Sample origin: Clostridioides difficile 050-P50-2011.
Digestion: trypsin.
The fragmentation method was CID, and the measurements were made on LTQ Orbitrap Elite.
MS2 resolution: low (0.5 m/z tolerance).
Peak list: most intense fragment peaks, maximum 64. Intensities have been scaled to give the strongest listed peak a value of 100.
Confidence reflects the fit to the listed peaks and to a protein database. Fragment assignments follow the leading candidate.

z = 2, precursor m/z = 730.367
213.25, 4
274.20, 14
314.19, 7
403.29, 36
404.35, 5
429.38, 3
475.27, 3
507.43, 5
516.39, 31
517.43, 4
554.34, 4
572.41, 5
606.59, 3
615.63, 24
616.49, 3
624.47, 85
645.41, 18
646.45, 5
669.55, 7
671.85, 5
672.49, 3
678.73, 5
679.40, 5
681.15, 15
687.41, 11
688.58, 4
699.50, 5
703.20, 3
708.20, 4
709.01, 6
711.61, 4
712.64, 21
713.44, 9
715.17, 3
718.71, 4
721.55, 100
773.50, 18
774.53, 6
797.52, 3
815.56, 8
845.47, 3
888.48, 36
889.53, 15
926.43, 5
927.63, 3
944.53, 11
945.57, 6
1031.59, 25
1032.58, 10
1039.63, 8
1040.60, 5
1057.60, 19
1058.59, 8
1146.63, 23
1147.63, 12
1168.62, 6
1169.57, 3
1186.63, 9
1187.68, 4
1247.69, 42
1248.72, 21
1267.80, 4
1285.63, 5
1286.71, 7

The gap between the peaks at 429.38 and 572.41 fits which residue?
The step is 143.03; glutamate (E) with methylation has residue mass 143.06 and matches it.

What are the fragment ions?
721.55 = p-H2O++, 624.47 = y10++, 1247.69 = y10, 888.48 = y7, 403.29 = y3, 516.39 = y4, 1031.59 = y8, 615.63 = y10-H2O++, 1146.63 = y9, 1248.72 = y10 isotope, 1057.60 = b9, 645.41 = y5, 773.50 = y6, 889.53 = y7 isotope, 681.15 = y11++, 274.20 = y2, 1147.63 = y9 isotope, 687.41 = b6, 944.53 = b8, 1032.58 = y8 isotope, 1186.63 = b10, 1058.59 = b9 isotope, 815.56 = b7, 1039.63 = b9-H2O, 314.19 = b3, 774.53 = y6 isotope, 945.57 = b8 isotope, 1168.62 = b10-H2O, 926.43 = b8-H2O, 646.45 = y5 isotope, 572.41 = b5, 1285.63 = b11, 404.35 = y3 isotope, 517.43 = y4 isotope, 1187.68 = b10 isotope, 688.58 = b6 isotope, 213.25 = b2, 554.34 = b5-H2O, 1267.80 = b11-H2O, 927.63 = b8-H2O isotope, 429.38 = b4, 797.52 = b7-H2O

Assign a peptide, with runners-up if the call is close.
VLTDE(+14.02)DQEIEVR (very likely)